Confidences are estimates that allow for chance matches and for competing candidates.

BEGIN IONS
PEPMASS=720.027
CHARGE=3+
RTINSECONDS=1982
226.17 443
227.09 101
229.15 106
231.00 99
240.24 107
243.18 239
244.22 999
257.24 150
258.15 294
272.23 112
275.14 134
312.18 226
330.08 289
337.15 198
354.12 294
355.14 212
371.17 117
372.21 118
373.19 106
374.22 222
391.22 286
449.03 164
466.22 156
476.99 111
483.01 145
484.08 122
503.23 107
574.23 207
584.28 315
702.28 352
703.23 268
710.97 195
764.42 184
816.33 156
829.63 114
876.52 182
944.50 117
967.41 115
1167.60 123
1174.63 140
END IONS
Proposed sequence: ENQELQNKTEQLEAEVQK
Est. probability: 0.99
Also possible: nothing close
Theoretical neutral mass: 2157.0550 Da
Intensity explained: 43%
Cleavages seen: 10 of 17
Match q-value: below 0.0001
Protein: Prespore-specific transcriptional regulator RsfA (rsfA, P39650)
Position in protein: 190-207
Species: Bacillus subtilis
Residues whose order the peaks leave open: E1-N2, L5-K8, T9-E10, L12-E13, Q17-K18
Marked peaks:
- y2, 275.14
- y3, 374.22
- y4, 503.23
- y5, 574.23
- y7, 816.33
- y8, 944.50
- y10, 1174.63
- y14^2+, 829.63
- b2, 244.22
- b3, 372.21
- y2-NH3, 258.15
- b2-H2O, 226.17
- b3-H2O, 354.12
- b8-NH3, 967.41

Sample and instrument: The sample comes from Bacillus subtilis subsp. subtilis NCIB 3610 = ATCC 6051 = DSM 10. Recorded for this sample: strain: NCIB 3610; material: pellicle biofilm cells; time: 32 h. The digestion used trypsin. Fragmentation was done with HCD. Fragments were measured at unit resolution, so match them within 0.5 m/z.